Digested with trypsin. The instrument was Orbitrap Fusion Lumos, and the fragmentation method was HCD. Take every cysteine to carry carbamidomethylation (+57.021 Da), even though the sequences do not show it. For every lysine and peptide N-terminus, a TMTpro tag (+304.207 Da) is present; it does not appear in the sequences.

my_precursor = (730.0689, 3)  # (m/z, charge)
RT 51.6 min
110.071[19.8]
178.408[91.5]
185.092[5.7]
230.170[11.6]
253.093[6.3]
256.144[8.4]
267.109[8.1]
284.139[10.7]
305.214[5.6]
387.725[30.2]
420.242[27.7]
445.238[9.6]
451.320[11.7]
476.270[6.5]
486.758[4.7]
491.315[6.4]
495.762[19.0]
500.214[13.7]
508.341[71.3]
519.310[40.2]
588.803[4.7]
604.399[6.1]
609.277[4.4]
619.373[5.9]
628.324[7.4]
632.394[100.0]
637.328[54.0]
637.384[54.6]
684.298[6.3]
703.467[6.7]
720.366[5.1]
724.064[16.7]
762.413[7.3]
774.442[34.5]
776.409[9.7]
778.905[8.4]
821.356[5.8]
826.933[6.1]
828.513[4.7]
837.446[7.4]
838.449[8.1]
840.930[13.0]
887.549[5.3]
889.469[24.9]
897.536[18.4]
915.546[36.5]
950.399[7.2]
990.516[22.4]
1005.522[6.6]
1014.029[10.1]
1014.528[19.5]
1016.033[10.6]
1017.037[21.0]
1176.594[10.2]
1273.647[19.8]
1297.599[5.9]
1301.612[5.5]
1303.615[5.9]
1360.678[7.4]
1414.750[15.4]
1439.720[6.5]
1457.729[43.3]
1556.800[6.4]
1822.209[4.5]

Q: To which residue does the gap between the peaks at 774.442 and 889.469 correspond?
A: gap=115.027; residue=aspartate (D); residue mass=115.027

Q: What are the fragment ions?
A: y1 +K = 451.320, y2 +G = 508.341, y3 +E = 637.384, y4 +H = 774.442, y4(2+) = 387.725, y5 +D = 889.469, y5(2+) = 445.238, y6 +T = 990.516, y6(2+) = 495.762, y7 +W = 1176.594, y7(2+) = 588.803, y8 +P = 1273.647, y8(2+) = 637.328, y9 +S = 1360.678, y10 +P = 1457.729, y11 +V = 1556.800, y11(2+) = 778.905, b1 +D = 420.242, b2 +V = 519.310, b3 +I = 632.394, b5 +VP = 828.513, b6 +S = 915.546, b10 = 1414.750, b11(2+) +H = 776.409, b12(2+) +E = 840.930, y3-H2O = 619.373, y6-H2O(2+) = 486.758, y8-H2O(2+) = 628.324, y10-H2O = 1439.720, y10-H2O(2+) = 720.366, y12-NH3(2+) = 826.933, b6-H2O = 897.536, a2 = 491.315, a3 = 604.399, a6 = 887.549, p-H2O(3+) = 724.064, internal-PS = 185.092, internal-DH = 253.093, internal-PW-CO = 256.144, internal-HE = 267.109, internal-PW = 284.139, internal-PWTD = 500.214, internal-PSPWTD = 684.298, imm(H) = 110.071, intact tag = 305.214

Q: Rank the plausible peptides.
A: DVIVPSPWTDHEGK
Probability: 99%

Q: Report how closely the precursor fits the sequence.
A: The calculated m/z is 730.0680, so the error is +1.3 ppm.

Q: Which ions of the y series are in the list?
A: y1, y2, y3, y4, y5, y6, y7, y8, y9, y10 and y11.

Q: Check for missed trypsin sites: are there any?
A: No missed cleavages.

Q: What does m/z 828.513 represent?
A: m/z 828.513 is labelled b5, which refers to the first 5 residues (DVIVP), charge 1+.